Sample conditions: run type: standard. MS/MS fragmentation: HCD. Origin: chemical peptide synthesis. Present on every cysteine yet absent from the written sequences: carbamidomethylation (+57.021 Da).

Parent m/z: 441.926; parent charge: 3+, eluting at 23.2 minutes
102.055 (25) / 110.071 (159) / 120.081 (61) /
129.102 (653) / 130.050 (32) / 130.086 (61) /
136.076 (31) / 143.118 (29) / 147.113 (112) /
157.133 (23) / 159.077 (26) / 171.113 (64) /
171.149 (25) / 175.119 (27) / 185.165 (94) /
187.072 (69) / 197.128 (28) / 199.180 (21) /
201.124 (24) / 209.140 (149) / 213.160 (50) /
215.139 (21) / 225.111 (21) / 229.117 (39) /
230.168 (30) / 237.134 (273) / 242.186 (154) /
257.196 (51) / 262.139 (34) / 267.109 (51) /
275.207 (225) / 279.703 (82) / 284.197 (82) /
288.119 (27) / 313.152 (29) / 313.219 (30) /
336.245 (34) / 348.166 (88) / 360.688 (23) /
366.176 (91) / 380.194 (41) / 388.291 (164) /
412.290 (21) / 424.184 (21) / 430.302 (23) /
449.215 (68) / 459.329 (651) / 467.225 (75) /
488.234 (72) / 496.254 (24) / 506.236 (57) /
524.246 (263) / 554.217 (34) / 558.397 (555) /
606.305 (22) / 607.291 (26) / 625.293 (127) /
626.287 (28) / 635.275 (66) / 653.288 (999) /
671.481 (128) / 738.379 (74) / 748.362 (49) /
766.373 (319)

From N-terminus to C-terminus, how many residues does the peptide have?
Length: 12 residues.

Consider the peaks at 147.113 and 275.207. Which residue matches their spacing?
Between the peaks lies a gap of 128.094, matching lysine (K), for which the residue mass is 128.095.

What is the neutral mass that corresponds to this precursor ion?
1322.756 Da, obtained as 3 × (m/z − 1.00728).

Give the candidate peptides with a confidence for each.
HVETGEIVALKK
Confidence: very high, 99%

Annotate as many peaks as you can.
b6 (653.288); y1-H2O (129.102); y4 (459.329); y5 (558.397); b7 (766.373); b2 (237.134); b5 (524.246); y2 (275.207); y3 (388.291); Imm-H (110.071); LK internal (242.186); a2 (209.140); y6 (671.481); a6 (625.293); y1 (147.113); IV-CO internal (185.165); b3 (366.176); b3-H2O (348.166); IVA internal (284.197); y5++ (279.703); b4 (467.225); a7 (738.379); GE internal (187.072); b4-H2O (449.215); b6-H2O (635.275); VA internal (171.113); y1-NH3 (130.086); b5-H2O (506.236); y2-H2O (257.196); IV internal (213.160); b7-H2O (748.362); VE internal (229.117); y6++ (336.245); y4++ (230.168); VA-CO internal (143.118); ETG internal (288.119); TG internal (159.077); Imm-E (102.055); a5 (496.254); VE-CO internal (201.124); VALK internal (412.290); b4-H2O++ (225.111)

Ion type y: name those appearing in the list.
y1, y2, y3, y4, y5 and y6.

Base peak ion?
That's b6 at m/z 653.288, in other words the first 6 residues (HVETGE), charge 1+.